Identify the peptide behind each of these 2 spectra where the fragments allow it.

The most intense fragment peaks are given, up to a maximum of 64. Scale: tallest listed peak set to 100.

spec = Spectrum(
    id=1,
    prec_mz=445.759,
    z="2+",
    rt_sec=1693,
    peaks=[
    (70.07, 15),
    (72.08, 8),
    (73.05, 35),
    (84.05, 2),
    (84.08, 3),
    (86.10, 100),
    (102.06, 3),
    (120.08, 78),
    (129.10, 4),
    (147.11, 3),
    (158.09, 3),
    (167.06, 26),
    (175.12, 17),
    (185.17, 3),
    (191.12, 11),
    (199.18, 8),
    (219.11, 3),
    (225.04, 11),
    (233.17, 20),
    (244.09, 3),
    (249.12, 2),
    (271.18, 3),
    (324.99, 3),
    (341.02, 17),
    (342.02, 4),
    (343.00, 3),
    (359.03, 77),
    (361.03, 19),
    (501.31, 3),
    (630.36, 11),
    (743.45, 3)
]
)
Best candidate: no confident match

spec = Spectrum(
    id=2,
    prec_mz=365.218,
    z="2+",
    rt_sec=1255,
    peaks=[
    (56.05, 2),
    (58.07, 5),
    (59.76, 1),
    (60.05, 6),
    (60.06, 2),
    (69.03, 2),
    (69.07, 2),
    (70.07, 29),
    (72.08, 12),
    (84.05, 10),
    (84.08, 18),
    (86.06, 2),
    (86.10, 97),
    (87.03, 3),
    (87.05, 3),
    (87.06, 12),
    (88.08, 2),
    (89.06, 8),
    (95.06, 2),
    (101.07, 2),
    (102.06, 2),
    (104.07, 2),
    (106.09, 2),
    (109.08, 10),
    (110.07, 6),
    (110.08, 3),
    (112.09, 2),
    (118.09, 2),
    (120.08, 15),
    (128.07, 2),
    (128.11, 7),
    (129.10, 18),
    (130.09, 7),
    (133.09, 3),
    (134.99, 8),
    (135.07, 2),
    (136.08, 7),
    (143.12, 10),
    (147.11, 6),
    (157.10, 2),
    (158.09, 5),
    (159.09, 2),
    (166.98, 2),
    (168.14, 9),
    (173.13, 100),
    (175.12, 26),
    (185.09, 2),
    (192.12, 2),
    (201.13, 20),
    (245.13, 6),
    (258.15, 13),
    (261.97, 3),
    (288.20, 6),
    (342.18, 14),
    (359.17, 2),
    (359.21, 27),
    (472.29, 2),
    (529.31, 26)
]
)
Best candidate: SLGIPSR
Confidence: long shot
Interpreted peaks:
| m/z | ion |
|---|---|
| 60.05 | a1 |
| 70.07 | immonium P |
| 86.10 | immonium L/I |
| 112.09 | immonium R-NH3 |
| 157.10 | int PS-CO |
| 158.09 | y1-NH3 |
| 173.13 | a2 |
| 175.12 | y1 |
| 185.09 | int PS |
| 201.13 | b2 |
| 245.13 | y2-NH3 |
| 258.15 | b3 |
| 342.18 | y3-NH3 |
| 359.21 | y3 |
| 472.29 | y4 |
| 529.31 | y5 |

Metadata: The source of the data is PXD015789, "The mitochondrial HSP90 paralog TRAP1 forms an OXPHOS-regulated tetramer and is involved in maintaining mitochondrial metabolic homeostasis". The sample derives from Homo sapiens. Sample conditions: strain: HEK293T; material: mitochondrial lysate pull-down; treatment: bait: TRAP1 wild type. The proteins underwent trypsin digestion. Instrument = Q Exactive; fragmentation = HCD.